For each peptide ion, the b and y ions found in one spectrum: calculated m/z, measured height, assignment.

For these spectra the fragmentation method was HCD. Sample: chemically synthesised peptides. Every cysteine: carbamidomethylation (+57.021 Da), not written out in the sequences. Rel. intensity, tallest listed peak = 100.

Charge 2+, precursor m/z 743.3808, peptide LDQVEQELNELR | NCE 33
175.12	15	y1
229.12	20	b2
288.20	15	y2
357.18	51	b3
417.25	7	y3
456.25	6	b4
531.29	16	y4
585.29	2	b5
644.37	23	y5
713.35	2	b6
773.42	28	y6
842.39	2	b7
901.47	46	y7
955.47	1	b8
1030.52	100	y8
1129.58	43	y9
1257.64	5	y10
1372.67	5	y11

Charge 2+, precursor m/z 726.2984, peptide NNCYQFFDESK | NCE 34
147.11	35	y1
229.09	54	b2
234.14	70	y2
363.19	27	y3
389.12	38	b3
478.21	48	y4
625.28	56	y5
772.35	100	y6
900.41	42	y7
1063.47	67	y8
1223.50	20	y9

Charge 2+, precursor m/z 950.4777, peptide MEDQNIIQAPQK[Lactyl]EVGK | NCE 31
147.11	10	y1
204.13	30	y2
261.09	25	b2
303.20	19	y3
376.12	22	b3
432.25	16	y4
504.18	5	b4
618.22	30	b5
632.36	23	y5
731.30	42	b6
760.42	12	y6
857.47	100	y7
928.51	75	y8
1043.48	6	b9
1056.57	34	y9
1169.65	74	y10
1282.74	10	y11
1396.78	18	y12

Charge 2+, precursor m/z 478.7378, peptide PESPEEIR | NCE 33
175.12	100	y1
227.10	39	b2
288.20	50	y2
314.13	16	b3
322.17	48	y5^2
365.69	5	y6^2
417.25	21	y3
546.29	29	y4
643.34	48	y5
730.37	64	y6

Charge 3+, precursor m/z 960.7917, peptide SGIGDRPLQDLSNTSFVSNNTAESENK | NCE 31
145.06	3	b2
147.11	14	y1
239.12	3	y4^2
258.14	10	b3
261.16	19	y2
315.17	10	b4
339.16	1	y6^2
390.20	4	y3
462.75	2	b9^2
477.23	26	y4
520.26	24	b10^2
576.80	14	b11^2
586.29	16	b6
606.27	12	y5
620.32	4	b12^2
677.31	26	y6
727.87	14	b14^2
771.38	2	b15^2
778.36	26	y7
796.43	7	b8
821.37	2	y15^2
844.92	1	b16^2
864.89	1	y16^2
892.40	7	y8
894.45	2	b17^2
924.49	23	b9
994.99	1	b19^2
1006.44	10	y9
1039.52	19	b10
1093.48	100	y10
1099.51	1	y20^2
1102.53	8	b21^2
1152.60	11	b11
1192.54	26	y11
1226.09	1	y22^2
1239.63	7	b12
1312.12	2	y24^2
1339.61	14	y12
1353.68	8	b13
1426.64	3	y13
1527.69	1	y14
1541.76	6	b15
1688.82	4	b16
1728.77	1	y16
1787.89	3	b17
1841.85	2	y17
1988.97	1	b19

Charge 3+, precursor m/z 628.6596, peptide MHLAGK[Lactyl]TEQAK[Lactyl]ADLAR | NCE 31
175.12	24	y1
246.16	9	y2
269.11	38	b2
355.69	7	b6^2
359.24	34	y3
373.21	15	y6^2
382.19	26	b3
406.21	12	b7^2
408.73	6	y7^2
453.23	18	b4
470.73	7	b8^2
472.76	4	y8^2
474.27	37	y4
510.25	10	b5
534.76	4	b9^2
545.30	100	y5
570.28	5	b10^2
710.37	34	b6
745.42	60	y6
763.37	1	b13^2
808.44	1	y14^2
811.41	14	b7
816.46	63	y7
819.91	1	b14^2
940.46	17	b8
944.52	44	y8
1068.51	4	b9
1073.56	6	y9
1139.55	13	b10
1174.61	3	y10
1339.67	1	b11
1431.74	1	y12

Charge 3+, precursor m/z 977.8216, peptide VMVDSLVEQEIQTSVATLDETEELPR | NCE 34
175.12	31	y1
231.12	35	b2
272.17	86	y2
330.18	9	b3
385.26	28	y3
445.21	10	b4
514.30	26	y4
532.24	12	b5
643.34	19	y5
645.33	25	b6
744.39	46	y6
744.40	46	b7
873.43	42	y7
873.44	42	b8
988.46	100	y8
1001.50	7	b9
1101.54	43	y9
1130.54	23	b10
1202.59	66	y10
1243.62	13	b11
1273.63	84	y11
1372.70	21	y12
1459.73	21	y13
1560.78	8	y14

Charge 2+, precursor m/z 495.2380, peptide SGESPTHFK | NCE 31
145.06	100	b2
147.11	46	y1
274.10	61	b3
294.18	29	y2
315.17	25	y5^2
358.69	7	y6^2
361.14	16	b4
431.24	31	y3
451.72	12	y8^2
458.19	1	b5
532.29	21	y4
629.34	81	y5
696.29	5	b7
716.37	88	y6
843.36	7	b8
845.42	17	y7
902.44	8	y8

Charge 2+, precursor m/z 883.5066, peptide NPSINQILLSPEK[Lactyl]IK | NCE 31
147.11	73	y1
212.10	84	b2
260.20	18	y2
299.14	43	b3
412.22	45	b4
460.31	25	y3
526.26	33	b5
589.36	14	y4
654.32	54	b6
686.41	92	y5
753.91	2	b13^2
767.40	28	b7
773.44	100	y6
826.49	12	y14^2
880.49	5	b8
886.52	52	y7
993.57	6	b9
999.61	85	y8
1080.60	2	b10
1112.69	36	y9
1240.75	18	y10
1354.79	60	y11
1467.88	4	y12
1554.91	4	y13
1619.90	3	b14

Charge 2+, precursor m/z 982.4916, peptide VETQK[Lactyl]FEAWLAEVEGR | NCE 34
175.12	12	y1
229.12	37	b2
232.14	31	y2
330.17	9	b3
361.18	19	y3
458.22	4	b4
460.25	25	y4
503.25	1	b8^2
589.29	18	y5
658.34	9	b5
660.33	45	y6
773.42	45	y7
805.41	2	b6
934.45	1	b7
959.49	56	y8
1005.49	2	b8
1030.53	60	y9
1159.57	66	y10
1191.57	1	b9
1304.65	1	b10
1306.64	100	y11
1506.76	37	y12
1634.82	4	y13
1735.86	4	y14